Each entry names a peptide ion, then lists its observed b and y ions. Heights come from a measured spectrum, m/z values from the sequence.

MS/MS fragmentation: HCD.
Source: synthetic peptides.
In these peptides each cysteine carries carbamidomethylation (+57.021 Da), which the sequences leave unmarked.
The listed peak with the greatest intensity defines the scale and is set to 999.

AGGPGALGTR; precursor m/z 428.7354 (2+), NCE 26
	[129.066, 52] "b2"
	[175.119, 21] "y1"
	[186.087, 50] "b3"
	[276.167, 15] "y2"
	[283.140, 65] "b4"
	[287.669, 2] "y6(2+)"
	[333.188, 272] "y3"
	[336.195, 999] "y7(2+)"
	[340.162, 62] "b5"
	[364.706, 336] "y8(2+)"
	[393.217, 44] "y9(2+)"
	[411.199, 69] "b6"
	[446.272, 339] "y4"
	[517.309, 143] "y5"
	[524.283, 21] "b7"
	[574.331, 331] "y6"
	[581.304, 2] "b8"
	[671.383, 141] "y7"
	[728.405, 71] "y8"
	[785.426, 77] "y9"

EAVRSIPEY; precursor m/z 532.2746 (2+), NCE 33
	[182.081, 806] "y1"
	[201.087, 56] "b2"
	[272.148, 6] "b5(2+)"
	[300.155, 8] "b3"
	[311.124, 76] "y2"
	[328.690, 38] "b6(2+)"
	[377.216, 66] "b7(2+)"
	[408.177, 694] "y3"
	[432.235, 2] "y7(2+)"
	[441.738, 3] "b8(2+)"
	[456.257, 101] "b4"
	[521.261, 5] "y4"
	[543.289, 369] "b5"
	[656.373, 999] "b6"
	[753.425, 30] "b7"
	[764.394, 41] "y6"
	[863.462, 77] "y7"
	[882.468, 506] "b8"
	[934.499, 15] "y8"

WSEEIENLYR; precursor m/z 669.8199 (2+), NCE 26
	[175.119, 138] "y1"
	[274.119, 337] "b2"
	[338.182, 286] "y2"
	[403.161, 83] "b3"
	[404.222, 12] "y6(2+)"
	[451.266, 135] "y3"
	[532.204, 181] "b4"
	[565.309, 406] "y4"
	[645.288, 54] "b5"
	[694.352, 999] "y5"
	[807.436, 678] "y6"
	[888.373, 9] "b7"
	[936.479, 587] "y7"
	[1001.457, 14] "b8"
	[1065.521, 955] "y8"
	[1152.553, 893] "y9"

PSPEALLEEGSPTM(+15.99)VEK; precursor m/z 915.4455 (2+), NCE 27
	[147.113, 406] "y1"
	[185.092, 261] "b2"
	[276.155, 138] "y2"
	[375.224, 172] "y3"
	[482.225, 537] "b5"
	[595.309, 586] "b6"
	[708.393, 356] "b7"
	[710.355, 141] "y13(2+)"
	[720.360, 321] "y6"
	[807.392, 145] "y7"
	[823.403, 999] "y15(2+)"
	[864.413, 606] "y8"
	[966.478, 261] "b9"
	[993.456, 420] "y9"
	[1122.498, 610] "y10"
	[1235.582, 583] "y11"
	[1348.667, 250] "y12"
	[1419.704, 225] "y13"

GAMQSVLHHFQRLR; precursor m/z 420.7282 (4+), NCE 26
	[129.066, 140] "b2"
	[175.119, 83] "y1"
	[260.106, 146] "b3"
	[331.854, 48] "y7(3+)"
	[360.219, 22] "y5(2+)"
	[369.549, 25] "y8(3+)"
	[402.572, 14] "y9(3+)"
	[428.749, 229] "y6(2+)"
	[431.583, 435] "y10(3+)"
	[474.269, 139] "y11(3+)"
	[497.278, 282] "y7(2+)"
	[517.949, 254] "y12(3+)"
	[553.820, 300] "y8(2+)"
	[603.354, 230] "y9(2+)"
	[646.870, 999] "y10(2+)"
	[710.900, 281] "y11(2+)"

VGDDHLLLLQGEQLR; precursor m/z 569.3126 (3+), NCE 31
	[175.119, 144] "y1"
	[288.203, 64] "y2"
	[375.693, 27] "b7(2+)"
	[416.262, 137] "y3"
	[422.238, 27] "y7(2+)"
	[432.235, 32] "b8(2+)"
	[524.210, 41] "b5"
	[545.304, 72] "y4"
	[602.326, 999] "y5"
	[637.294, 196] "b6"
	[730.384, 646] "y6"
	[750.378, 415] "b7"
	[803.931, 38] "y14(2+)"
	[843.468, 159] "y7"
	[863.462, 600] "b8"
	[956.552, 44] "y8"
	[976.546, 141] "b9"
	[1069.636, 36] "y9"